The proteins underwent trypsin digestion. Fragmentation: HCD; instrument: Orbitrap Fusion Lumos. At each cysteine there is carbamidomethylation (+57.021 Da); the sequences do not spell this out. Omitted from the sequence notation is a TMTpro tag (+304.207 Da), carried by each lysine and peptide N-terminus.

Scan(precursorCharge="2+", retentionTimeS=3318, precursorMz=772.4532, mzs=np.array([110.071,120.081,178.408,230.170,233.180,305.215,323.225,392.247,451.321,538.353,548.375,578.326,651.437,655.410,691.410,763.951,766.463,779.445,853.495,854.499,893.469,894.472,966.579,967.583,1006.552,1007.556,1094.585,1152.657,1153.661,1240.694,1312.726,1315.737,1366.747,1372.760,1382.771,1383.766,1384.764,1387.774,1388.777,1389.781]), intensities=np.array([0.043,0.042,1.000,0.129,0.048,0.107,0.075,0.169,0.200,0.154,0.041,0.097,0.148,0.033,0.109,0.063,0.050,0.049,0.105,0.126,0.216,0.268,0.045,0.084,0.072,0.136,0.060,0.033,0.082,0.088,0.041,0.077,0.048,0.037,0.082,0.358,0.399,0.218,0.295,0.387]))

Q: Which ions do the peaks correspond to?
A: y1+ +K at 451.321, y2+ +S at 538.353, y3+ +I at 651.437, y4+ +D at 766.463, y5+ +S at 853.495, y6+ +L at 966.579, y7+ +W at 1152.657, b1+ +S at 392.247, b2+ +W at 578.326, b3+ +L at 691.410, b5+ +SD at 893.469, b6+ +I at 1006.552, tag ion at 305.215

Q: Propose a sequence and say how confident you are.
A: SWLSDISK [99%]

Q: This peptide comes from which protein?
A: Prolyl 3-hydroxylase OGFOD1 (OGFOD1, Q8N543), residues 125 to 132.

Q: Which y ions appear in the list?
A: y1, y2, y3, y4, y5, y6 and y7.

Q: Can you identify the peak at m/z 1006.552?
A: At m/z 1006.552: b6+, corresponding to the first 6 residues (SWLSDI), charge 1+.